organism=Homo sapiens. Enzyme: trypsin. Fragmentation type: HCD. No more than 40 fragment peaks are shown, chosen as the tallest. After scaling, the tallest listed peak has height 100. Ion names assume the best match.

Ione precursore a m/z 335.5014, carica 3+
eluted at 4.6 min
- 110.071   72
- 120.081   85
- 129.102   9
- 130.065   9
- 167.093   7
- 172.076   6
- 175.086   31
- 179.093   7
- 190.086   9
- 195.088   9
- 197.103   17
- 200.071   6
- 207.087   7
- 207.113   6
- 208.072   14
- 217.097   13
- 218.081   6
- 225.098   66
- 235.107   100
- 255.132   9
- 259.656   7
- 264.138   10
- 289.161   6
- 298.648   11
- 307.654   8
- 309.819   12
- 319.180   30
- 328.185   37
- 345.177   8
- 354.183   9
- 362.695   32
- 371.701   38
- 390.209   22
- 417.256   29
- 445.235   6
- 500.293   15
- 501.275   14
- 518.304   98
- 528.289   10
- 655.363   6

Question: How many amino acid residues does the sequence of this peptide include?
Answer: Peptide length = 9 residues.

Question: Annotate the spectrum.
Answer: 110.07 imm(H); 120.08 imm(F); 129.10 y1-H2O; 197.10 int(SH-CO); 207.09 int(SH-H2O); 225.10 int(SH); 235.11 a2; 259.66 y5^2+; 319.18 y6-H2O^2+; 328.19 y6^2+; 362.70 y7-H2O^2+; 371.70 y7^2+; 417.26 y4; 445.24 y8^2+; 500.29 y5-H2O; 501.28 y5-NH3; 518.30 y5; 655.36 y6

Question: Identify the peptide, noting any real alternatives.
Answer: {"DFSHTGRGK": 0.99}

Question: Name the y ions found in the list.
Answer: y4, y5, y6, y7 and y8.

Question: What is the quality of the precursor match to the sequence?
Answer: Expected m/z 335.5018; deviation -1.2 ppm.

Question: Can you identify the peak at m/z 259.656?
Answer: Ion: y5^2+. m/z: 259.656. Corresponds to the last 5 residues (TGRGK), charge 2+.

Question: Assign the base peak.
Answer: The identity of the m/z 235.107 peak is a2: the first 2 residues (DF), charge 1+, minus CO.